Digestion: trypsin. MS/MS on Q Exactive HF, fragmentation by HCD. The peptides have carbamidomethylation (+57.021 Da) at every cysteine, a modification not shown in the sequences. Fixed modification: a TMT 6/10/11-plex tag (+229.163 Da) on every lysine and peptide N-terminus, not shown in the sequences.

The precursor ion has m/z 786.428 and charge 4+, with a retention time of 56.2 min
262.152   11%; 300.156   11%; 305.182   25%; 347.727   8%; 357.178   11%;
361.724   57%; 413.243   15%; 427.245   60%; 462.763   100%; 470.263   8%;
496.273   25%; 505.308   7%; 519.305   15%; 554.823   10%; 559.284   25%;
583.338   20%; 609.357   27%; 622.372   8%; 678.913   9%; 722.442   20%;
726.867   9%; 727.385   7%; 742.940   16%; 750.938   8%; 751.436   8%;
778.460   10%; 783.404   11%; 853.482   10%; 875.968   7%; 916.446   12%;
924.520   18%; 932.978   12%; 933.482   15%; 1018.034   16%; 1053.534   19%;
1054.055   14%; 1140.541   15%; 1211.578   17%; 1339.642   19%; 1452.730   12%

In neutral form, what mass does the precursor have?
3141.683 Da, where the mass equals 4 times (m/z − 1.00728).

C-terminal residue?
Arginine (R).

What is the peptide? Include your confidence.
EHLLMALAGIDALLIQASHTQQPAESR
Match probability: 99%

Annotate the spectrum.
{"462.763": "b6²⁺", "427.245": "b5²⁺", "361.724": "b4²⁺", "609.357": "b3", "305.182": "b3²⁺", "496.273": "b2", "559.284": "y5", "583.338": "b9²⁺", "722.442": "b4", "1339.642": "y12", "924.520": "b6", "1211.578": "y11", "1018.034": "y19²⁺", "933.482": "y17²⁺ iso1", "1140.541": "y10", "413.243": "internal IDAL", "519.305": "b7²⁺", "1452.730": "y13", "916.446": "y8", "932.978": "y17²⁺", "300.156": "internal IDA", "783.404": "y14²⁺", "262.152": "y2", "357.178": "internal AGID", "853.482": "b5", "554.823": "b8²⁺", "726.867": "y13²⁺"}

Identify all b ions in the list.
b2, b3, b4, b5, b6, b7, b8 and b9.

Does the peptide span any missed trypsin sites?
There are none.

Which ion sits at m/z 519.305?
It is b7²⁺ at m/z 519.305: the first 7 residues (EHLLMAL), charge 2+.